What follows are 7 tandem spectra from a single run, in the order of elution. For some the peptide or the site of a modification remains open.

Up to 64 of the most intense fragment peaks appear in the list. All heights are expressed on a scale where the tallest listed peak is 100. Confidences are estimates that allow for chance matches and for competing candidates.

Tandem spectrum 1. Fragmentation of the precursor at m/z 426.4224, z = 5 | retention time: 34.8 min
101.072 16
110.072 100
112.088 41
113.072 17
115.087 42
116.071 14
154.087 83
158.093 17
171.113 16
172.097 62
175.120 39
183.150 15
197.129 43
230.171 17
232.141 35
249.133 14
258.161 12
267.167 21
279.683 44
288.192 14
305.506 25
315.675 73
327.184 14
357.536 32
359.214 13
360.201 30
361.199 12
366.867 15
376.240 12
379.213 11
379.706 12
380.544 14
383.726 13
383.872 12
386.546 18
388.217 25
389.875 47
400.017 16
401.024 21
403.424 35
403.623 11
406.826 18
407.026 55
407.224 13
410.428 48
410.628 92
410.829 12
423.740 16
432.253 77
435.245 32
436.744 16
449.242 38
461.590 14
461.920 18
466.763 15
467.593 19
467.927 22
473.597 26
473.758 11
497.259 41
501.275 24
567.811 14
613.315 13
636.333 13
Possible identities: {"(tmt)-ERDQRPSS(ph)PIRHQGR": "high"}
Modifications: a TMT 6/10/11-plex tag on the N-terminus and phosphorylation on S8; Calculated monoisotopic mass: 2127.0650 Da; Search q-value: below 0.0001; Order not fixed by the main ion series: P6-S7
Assigned peaks: [(101.072, "imm(Q)"), (110.072, "imm(H)"), (112.088, "imm(R-NH3)"), (158.093, "y1-NH3"), (175.120, "y1"), (230.171, "whole tag"), (232.141, "y2"), (249.133, "y4²⁺"), (258.161, "b2²⁺"), (305.506, "b5³⁺"), (315.675, "b3²⁺"), (327.184, "y5²⁺"), (359.214, "b1"), (360.201, "y3"), (366.867, "b7³⁺"), (379.706, "b4²⁺"), (383.726, "y6²⁺"), (406.826, "precursor-H3PO4⁵⁺"), (423.740, "y7-NH3²⁺"), (432.253, "y7²⁺"), (449.242, "b5-NH3²⁺"), (466.763, "y8-H3PO4²⁺"), (497.259, "y4"), (613.315, "b3-NH3"), (636.333, "y5-NH3")]

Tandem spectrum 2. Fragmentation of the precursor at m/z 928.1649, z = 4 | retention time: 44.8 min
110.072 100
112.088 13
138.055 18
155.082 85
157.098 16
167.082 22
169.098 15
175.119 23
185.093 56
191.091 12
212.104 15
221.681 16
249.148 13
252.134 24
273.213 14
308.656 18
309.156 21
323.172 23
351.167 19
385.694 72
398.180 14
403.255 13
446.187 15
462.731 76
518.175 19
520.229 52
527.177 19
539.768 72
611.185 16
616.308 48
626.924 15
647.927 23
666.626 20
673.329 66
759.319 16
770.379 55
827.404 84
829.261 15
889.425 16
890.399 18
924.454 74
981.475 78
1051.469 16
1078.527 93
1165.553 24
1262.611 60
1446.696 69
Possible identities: {"(tmt)-DSDMAS(ph)HIQQPGGHGNPGPAPSPSPGPGPGPGASER": "low", "(tmt)-DS(ph)DMASHIQQPGGHGNPGPAPSPSPGPGPGPGASER": "low"}
Positional isomers that this scan does not fully resolve.
Assigned peaks, taking the likeliest candidate: [(110.072, "imm(H)"), (112.088, "imm(R-NH3)"), (155.082, "int(PG)"), (157.098, "int(PS-CO)"), (167.082, "int(PS-H2O)"), (169.098, "int(PA)"), (175.119, "y1"), (185.093, "int(PS)"), (212.104, "int(NP)"), (252.134, "int(PGP)"), (308.656, "y6²⁺"), (309.156, "int(PGPG)"), (323.172, "int(PGPA)"), (385.694, "y8²⁺"), (462.731, "y10²⁺"), (520.229, "int(PGGHGN)"), (539.768, "y12²⁺"), (616.308, "y6"), (673.329, "y7"), (770.379, "y8"), (827.404, "y9"), (924.454, "y10"), (981.475, "y11"), (1078.527, "y12"), (1165.553, "y13"), (1262.611, "y14"), (1446.696, "y16")]

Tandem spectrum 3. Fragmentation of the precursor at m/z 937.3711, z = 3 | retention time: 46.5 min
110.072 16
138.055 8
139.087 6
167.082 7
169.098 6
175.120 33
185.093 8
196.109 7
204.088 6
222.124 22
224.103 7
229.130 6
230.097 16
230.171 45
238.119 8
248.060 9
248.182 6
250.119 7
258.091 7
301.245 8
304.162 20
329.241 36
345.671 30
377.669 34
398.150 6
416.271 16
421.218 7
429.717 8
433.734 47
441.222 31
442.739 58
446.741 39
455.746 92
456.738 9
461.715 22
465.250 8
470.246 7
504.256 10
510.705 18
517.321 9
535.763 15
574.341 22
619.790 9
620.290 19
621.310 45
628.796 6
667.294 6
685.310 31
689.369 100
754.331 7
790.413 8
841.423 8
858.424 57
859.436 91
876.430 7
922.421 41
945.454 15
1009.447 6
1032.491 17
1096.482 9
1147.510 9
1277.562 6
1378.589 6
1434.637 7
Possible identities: {"(tmt)-VSTGDTS(ph)PC(cam)GTEDSSPAS(ph)PM(ox)HER": "high"}
Modifications: a TMT 6/10/11-plex tag on the N-terminus, phosphorylation on S7, carbamidomethylation on C9, phosphorylation on S18 and oxidation on M20; Calculated monoisotopic mass: 2809.0812 Da; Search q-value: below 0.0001; Order not fixed by the main ion series: S7-S15, P16-S18, P19-M20
Assigned peaks: [(110.072, "imm(H)"), (167.082, "int(SP-H2O)"), (169.098, "int(PA)"), (175.120, "y1"), (185.093, "int(SP)"), (230.097, "int(PC(cam)-CO)"), (230.171, "whole tag"), (258.091, "int(PC(cam))"), (301.245, "a1"), (304.162, "y2"), (329.241, "b1"), (377.669, "y6-H3PO4²⁺"), (416.271, "b2"), (441.222, "y3"), (461.715, "y8-H3PO4²⁺"), (510.705, "y8²⁺"), (517.321, "b3"), (574.341, "b4"), (621.310, "y5-CH4SO"), (667.294, "y5-H2O"), (685.310, "y5"), (689.369, "b5"), (754.331, "y6-H3PO4"), (790.413, "b6"), (859.436, "b7-H3PO4"), (922.421, "y8-H3PO4"), (1009.447, "y9-H3PO4"), (1096.482, "y10-H3PO4")]

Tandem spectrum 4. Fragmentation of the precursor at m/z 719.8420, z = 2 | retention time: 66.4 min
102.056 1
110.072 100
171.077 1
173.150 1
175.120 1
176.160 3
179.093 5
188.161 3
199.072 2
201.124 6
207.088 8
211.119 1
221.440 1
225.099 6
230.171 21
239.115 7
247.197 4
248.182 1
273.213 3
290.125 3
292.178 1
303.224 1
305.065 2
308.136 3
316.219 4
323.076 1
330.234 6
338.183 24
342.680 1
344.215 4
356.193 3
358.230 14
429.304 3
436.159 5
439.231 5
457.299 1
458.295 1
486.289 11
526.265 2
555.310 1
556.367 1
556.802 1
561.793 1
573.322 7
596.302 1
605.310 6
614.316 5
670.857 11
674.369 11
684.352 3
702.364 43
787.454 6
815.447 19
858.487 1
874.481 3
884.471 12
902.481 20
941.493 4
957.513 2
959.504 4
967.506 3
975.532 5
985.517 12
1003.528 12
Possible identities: {"(tmt)-QQSEISTHS(ph)I": "high", "(tmt)-QQSEIST(ph)HSI": "very low"}
Positional isomers that this scan does not fully resolve.
Modifications: a TMT 6/10/11-plex tag on the N-terminus and phosphorylation on S9; Calculated monoisotopic mass: 1437.6704 Da; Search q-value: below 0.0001; Order not fixed by the main ion series: H8-I10
Assigned peaks, taking the likeliest candidate: [(102.056, "imm(E)"), (110.072, "imm(H)"), (201.124, "y2-H3PO4"), (211.119, "int(TH-CO)"), (230.171, "whole tag"), (239.115, "int(TH)"), (305.065, "int(HS(ph))"), (330.234, "a1"), (338.183, "y3-H3PO4"), (358.230, "b1"), (436.159, "y3"), (439.231, "y4-H3PO4"), (458.295, "a2"), (486.289, "b2"), (526.265, "y5-H3PO4"), (555.310, "b3-H2O"), (561.793, "b8-H2O²⁺"), (573.322, "b3"), (605.310, "b9-H3PO4²⁺"), (670.857, "precursor-H3PO4²⁺"), (674.369, "a4"), (684.352, "b4-H2O"), (702.364, "b4"), (787.454, "a5"), (815.447, "b5"), (874.481, "a6"), (884.471, "b6-H2O"), (902.481, "b6"), (975.532, "a7"), (985.517, "b7-H2O"), (1003.528, "b7")]

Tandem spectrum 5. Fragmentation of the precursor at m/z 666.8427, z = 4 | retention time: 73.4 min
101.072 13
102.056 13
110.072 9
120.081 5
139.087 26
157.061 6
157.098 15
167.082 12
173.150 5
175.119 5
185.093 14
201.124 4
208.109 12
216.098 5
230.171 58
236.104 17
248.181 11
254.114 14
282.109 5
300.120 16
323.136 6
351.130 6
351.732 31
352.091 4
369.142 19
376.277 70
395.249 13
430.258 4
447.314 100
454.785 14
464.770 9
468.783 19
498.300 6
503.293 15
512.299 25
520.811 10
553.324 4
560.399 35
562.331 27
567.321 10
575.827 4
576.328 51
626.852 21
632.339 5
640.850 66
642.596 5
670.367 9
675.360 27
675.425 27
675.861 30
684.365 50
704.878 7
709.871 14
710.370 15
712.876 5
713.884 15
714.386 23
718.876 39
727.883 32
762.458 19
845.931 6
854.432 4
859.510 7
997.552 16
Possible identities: {"(tmt)-K(tmt)DSFSQESSPSS(ph)PSDLAK(tmt)": "moderate", "(tmt)-K(tmt)DSFSQESS(ph)PSSPSDLAK(tmt)": "very low", "(tmt)-K(tmt)DSFSQESSPS(ph)SPSDLAK(tmt)": "very low"}
Positional isomers that this scan does not fully resolve.
Assigned peaks, taking the likeliest candidate: [(101.072, "imm(Q)"), (102.056, "imm(E)"), (120.081, "imm(F)"), (157.098, "int(SP-CO)"), (167.082, "int(SP-H2O)"), (185.093, "int(SP)"), (216.098, "int(SQ)"), (230.171, "whole tag"), (282.109, "int(PSD-H2O)"), (300.120, "int(PSD)"), (351.732, "b2²⁺"), (352.091, "int(PSS(ph))"), (376.277, "y1"), (395.249, "b3²⁺"), (430.258, "y6²⁺"), (447.314, "y2"), (464.770, "y7-H3PO4²⁺"), (468.783, "b4²⁺"), (503.293, "b5-H2O²⁺"), (512.299, "b5²⁺"), (560.399, "y3"), (567.321, "b6-H2O²⁺"), (576.328, "b6²⁺"), (632.339, "b7-NH3²⁺"), (640.850, "b7²⁺"), (675.360, "b8-H2O²⁺"), (675.425, "y4"), (675.861, "b8-H2O²⁺ iso1"), (684.365, "b8²⁺"), (718.876, "b9-H2O²⁺"), (727.883, "b9²⁺"), (762.458, "y5"), (854.432, "b12-H3PO4²⁺"), (859.510, "y6")]

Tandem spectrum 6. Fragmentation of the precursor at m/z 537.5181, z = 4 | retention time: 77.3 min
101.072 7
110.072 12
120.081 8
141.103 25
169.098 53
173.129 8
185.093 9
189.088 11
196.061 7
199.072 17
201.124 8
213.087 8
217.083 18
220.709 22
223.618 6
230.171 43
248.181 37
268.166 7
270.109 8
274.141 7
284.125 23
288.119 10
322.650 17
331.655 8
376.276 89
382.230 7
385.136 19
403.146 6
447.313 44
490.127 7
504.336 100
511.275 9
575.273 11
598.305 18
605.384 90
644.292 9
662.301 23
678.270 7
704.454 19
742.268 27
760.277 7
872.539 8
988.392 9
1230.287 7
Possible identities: {"(tmt)-M(ox)S(ph)ESLDTADPAVTGAK(tmt)": "very high"}
Modifications: a TMT 6/10/11-plex tag on the N-terminus, oxidation on M1, phosphorylation on S2 and a TMT 6/10/11-plex tag on K16; Calculated monoisotopic mass: 2146.0271 Da; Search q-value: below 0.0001; Order not fixed by the main ion series: M1-S4, L5-D6, T7-D9, P10-A11
Assigned peaks: [(141.103, "int(PA-CO)"), (169.098, "int(PA)"), (173.129, "int(SL-CO)"), (185.093, "int(DP-CO)"), (189.088, "int(ES-CO)"), (199.072, "int(ES-H2O)"), (201.124, "int(SL)"), (213.087, "int(DP)"), (217.083, "int(ES)"), (230.171, "whole tag"), (268.166, "int(PAV)"), (270.109, "int(DTA-H2O)"), (284.125, "int(ADP)"), (288.119, "int(DTA)"), (376.276, "y1"), (403.146, "int(DTAD)"), (447.313, "y2"), (504.336, "y3"), (575.273, "b3-H3PO4"), (605.384, "y4"), (662.301, "b4-H3PO4"), (704.454, "y5"), (742.268, "b4-H2O"), (760.277, "b4"), (872.539, "y7"), (988.392, "b6")]

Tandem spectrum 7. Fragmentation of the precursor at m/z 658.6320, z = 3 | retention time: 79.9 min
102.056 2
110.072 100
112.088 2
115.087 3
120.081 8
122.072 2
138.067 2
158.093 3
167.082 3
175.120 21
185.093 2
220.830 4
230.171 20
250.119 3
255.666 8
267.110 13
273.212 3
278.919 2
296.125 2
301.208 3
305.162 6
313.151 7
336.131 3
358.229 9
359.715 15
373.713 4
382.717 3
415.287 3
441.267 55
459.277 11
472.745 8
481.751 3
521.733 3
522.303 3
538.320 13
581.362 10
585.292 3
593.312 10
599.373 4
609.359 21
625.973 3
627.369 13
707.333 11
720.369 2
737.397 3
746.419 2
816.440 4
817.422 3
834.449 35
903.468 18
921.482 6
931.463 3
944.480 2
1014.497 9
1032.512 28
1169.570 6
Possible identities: {"(tmt)-AGT(ph)PAHES(ph)PQSSIFR": "very high"}
Modifications: a TMT 6/10/11-plex tag on the N-terminus, phosphorylation on T3 and phosphorylation on S8; Calculated monoisotopic mass: 1972.8648 Da; Order not fixed by the main ion series: T3-A5, H6-S8, Q10-S11, S12-F14
Assigned peaks: [(102.056, "imm(E)"), (110.072, "imm(H)"), (112.088, "imm(R-NH3)"), (120.081, "imm(F)"), (158.093, "y1-NH3"), (175.120, "y1"), (230.171, "whole tag"), (267.110, "int(HE)"), (273.212, "a1"), (301.208, "b1"), (305.162, "y2-NH3"), (313.151, "int(PQS)"), (358.229, "b2"), (373.713, "b6-H3PO4²⁺"), (441.267, "b3-H3PO4"), (521.733, "b8-H3PO4²⁺"), (522.303, "y4"), (538.320, "b4-H3PO4"), (585.292, "y10-H3PO4²⁺"), (609.359, "b5-H3PO4"), (625.973, "precursor-H3PO4³⁺"), (707.333, "b5"), (720.369, "y6-NH3"), (737.397, "y6"), (746.419, "b6-H3PO4"), (816.440, "y7-H2O"), (817.422, "y7-NH3"), (834.449, "y7"), (903.468, "y8-H3PO4"), (1032.512, "y9-H3PO4"), (1169.570, "y10-H3PO4")]

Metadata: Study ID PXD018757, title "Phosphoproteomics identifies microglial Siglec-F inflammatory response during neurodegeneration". The sample analysed here came from Mus musculus. The proteins underwent trypsin digestion. Fragmentation mode: HCD.